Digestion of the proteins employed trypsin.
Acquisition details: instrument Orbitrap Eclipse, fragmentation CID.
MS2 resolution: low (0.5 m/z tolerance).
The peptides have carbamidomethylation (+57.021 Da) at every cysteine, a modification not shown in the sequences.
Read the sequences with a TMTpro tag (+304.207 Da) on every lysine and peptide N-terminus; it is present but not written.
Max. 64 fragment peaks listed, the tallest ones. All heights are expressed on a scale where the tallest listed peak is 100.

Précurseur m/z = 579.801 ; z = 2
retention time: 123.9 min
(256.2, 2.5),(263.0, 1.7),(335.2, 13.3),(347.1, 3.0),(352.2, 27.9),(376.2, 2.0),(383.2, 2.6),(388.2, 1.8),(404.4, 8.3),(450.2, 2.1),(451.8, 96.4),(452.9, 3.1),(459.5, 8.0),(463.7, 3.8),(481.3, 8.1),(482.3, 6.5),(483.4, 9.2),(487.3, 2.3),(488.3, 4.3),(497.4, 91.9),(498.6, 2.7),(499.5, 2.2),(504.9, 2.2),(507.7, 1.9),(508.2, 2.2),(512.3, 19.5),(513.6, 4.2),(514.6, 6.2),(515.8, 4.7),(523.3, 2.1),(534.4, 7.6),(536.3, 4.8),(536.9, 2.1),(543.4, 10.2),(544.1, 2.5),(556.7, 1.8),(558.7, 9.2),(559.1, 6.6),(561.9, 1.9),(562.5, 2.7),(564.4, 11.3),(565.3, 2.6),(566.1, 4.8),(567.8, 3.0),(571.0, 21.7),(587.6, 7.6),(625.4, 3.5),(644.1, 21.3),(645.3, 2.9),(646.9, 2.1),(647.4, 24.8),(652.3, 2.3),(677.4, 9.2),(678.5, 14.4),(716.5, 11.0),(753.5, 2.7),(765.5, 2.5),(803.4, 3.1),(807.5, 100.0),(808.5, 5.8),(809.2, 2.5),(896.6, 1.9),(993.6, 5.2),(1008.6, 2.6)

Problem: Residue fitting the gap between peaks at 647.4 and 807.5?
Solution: They sit 160.1 apart, and that matches cysteine (C) with carbamidomethylation (residue mass 160.0).

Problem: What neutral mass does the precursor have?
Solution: First m/z − 1.00728, then × 2: 1157.587 Da.

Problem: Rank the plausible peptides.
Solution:
- TGALCWF (prob. 0.99)

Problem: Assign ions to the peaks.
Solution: 335.2 is y2-17, 352.2 is y2, 512.3 is y3, 534.4 is b3, 571.0 is p-18^2, 625.4 is y4, 647.4 is b4, 753.5 is y6, 807.5 is b5, 808.5 is b5+i, 993.6 is b6

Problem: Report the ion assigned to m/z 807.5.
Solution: At m/z 807.5: b5, corresponding to the first 5 residues (TGALC), charge 1+.

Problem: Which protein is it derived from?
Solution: 6-phosphogluconolactonase (Pgls, Q9CQ60), residues 232 to 238.

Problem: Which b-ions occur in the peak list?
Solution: b3, b4, b5 and b6.